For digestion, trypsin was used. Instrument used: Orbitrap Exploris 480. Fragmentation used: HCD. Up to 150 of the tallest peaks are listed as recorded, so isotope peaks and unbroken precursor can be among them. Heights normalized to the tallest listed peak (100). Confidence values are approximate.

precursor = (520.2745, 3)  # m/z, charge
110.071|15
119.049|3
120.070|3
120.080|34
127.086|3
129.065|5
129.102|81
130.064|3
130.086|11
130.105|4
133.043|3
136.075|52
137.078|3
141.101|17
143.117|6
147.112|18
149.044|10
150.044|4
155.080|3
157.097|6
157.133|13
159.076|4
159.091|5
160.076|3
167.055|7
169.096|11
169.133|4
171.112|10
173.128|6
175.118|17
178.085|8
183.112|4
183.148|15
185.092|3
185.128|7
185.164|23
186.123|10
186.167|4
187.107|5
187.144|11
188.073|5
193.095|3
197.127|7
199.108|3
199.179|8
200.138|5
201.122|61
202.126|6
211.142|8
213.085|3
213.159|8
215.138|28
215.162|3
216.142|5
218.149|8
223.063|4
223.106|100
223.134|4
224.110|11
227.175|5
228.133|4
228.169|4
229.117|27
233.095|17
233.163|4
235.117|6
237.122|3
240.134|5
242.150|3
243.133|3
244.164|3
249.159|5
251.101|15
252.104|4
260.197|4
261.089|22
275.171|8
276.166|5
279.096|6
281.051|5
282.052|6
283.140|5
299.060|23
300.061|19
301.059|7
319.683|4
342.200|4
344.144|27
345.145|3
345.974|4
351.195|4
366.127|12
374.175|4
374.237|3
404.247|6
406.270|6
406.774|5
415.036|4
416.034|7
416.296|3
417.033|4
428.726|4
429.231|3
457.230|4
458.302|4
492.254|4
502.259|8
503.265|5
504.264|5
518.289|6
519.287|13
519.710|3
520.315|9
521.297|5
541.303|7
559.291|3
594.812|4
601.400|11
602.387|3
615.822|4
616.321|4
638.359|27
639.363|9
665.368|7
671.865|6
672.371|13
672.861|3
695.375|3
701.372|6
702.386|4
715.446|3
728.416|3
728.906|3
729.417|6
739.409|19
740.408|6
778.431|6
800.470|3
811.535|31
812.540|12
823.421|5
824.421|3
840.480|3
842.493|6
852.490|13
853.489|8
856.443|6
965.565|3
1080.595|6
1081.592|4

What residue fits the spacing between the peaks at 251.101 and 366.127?
The gap is 115.026, which matches aspartate (D), residue mass 115.027.

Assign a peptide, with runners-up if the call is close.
{"SYDIDIITPHSVAK": "secure"}

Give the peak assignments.
147.112 y1, 218.149 y2, 404.247 y4, 541.303 y5, 638.359 y6, 319.683 y6^2, 739.409 y7, 852.490 y8, 965.565 y9, 1080.595 y10, 251.101 b2, 366.127 b3, 129.102 y1-18, 130.086 y1-17, 200.138 y2-18, 201.122 y2-17, 223.106 a2, 342.200 int. IDI, 344.144 int. DID, 457.230 int. DIDI, 492.254 int. PHSVA, 110.071 imm. H, 136.075 imm. Y, 130.105 y1-18 M+1, 137.078 imm. Y M+1, 202.126 y2-17 M+1, 224.110 a2 M+1, 252.104 b2 M+1, 345.145 int. DID M+1, 639.363 y6 M+1, 740.408 y7 M+1, 853.489 y8 M+1, 1081.592 y10 M+1

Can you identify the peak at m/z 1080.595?
The peak at m/z 1080.595 comes from y10, that is, the last 10 residues (DIITPHSVAK), charge 1+.

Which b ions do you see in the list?
b2 and b3.

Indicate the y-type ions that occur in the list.
y1, y2, y4, y5, y6, y7, y8, y9 and y10.